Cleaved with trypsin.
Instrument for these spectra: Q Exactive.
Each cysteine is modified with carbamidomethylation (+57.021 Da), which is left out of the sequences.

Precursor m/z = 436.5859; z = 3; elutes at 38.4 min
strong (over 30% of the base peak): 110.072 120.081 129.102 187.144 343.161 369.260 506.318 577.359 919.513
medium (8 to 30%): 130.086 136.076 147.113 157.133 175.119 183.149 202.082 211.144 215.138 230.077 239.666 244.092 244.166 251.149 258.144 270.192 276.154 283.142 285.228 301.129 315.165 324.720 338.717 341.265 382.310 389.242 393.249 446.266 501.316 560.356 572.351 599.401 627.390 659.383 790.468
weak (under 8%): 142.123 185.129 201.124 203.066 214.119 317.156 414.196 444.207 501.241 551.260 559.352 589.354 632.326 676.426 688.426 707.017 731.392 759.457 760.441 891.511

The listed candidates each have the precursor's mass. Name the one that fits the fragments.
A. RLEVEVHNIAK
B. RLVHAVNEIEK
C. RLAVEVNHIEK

RLVHAVNEIEK, choice B.

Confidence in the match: 0.99
Fragment annotation: 110.072 is immonium H; 129.102 is y1-H2O; 130.086 is y1-NH3; 147.113 is y1; 214.119 is internal VN; 244.092 is internal NE; 258.144 is y2-H2O; 270.192 is b2; 276.154 is y2; 338.717 is b6++; 341.265 is a3; 343.161 is internal VNE; 369.260 is b3; 389.242 is y3; 414.196 is internal AVNE; 506.318 is b4; 559.352 is b5-H2O; 577.359 is b5; 632.326 is y5; 676.426 is b6; 731.392 is y6; 790.468 is b7; 891.511 is a8; 919.513 is b8